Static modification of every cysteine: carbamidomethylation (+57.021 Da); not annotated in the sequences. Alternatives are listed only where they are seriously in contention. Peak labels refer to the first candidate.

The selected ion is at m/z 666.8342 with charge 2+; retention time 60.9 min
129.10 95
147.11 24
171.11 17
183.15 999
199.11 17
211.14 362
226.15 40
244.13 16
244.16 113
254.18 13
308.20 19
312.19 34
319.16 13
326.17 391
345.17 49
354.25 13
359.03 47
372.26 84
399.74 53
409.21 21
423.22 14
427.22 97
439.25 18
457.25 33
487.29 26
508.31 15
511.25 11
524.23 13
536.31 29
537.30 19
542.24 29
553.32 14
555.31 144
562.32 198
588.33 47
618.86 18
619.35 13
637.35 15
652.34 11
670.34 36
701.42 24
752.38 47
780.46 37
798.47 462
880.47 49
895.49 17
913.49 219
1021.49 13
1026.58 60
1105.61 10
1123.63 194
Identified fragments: nothing assigned
Peptide matches: no reliable match
Neutral mass: 1331.654 Da

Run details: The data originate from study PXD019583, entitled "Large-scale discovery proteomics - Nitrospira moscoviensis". Origin (species): Nitrospira moscoviensis. The sample: run type: fraction series; strain: M-1; genome: NZ_CP011801.1; material: cells; medium: NOB mineral salts medium with nitrite; setting: membrane bioreactor, steady state; extract: soluble protein fraction, high pH reversed-phase fractionated; fraction: high pH fraction 3. Peptides were generated by digestion with trypsin. Acquired on Q Exactive.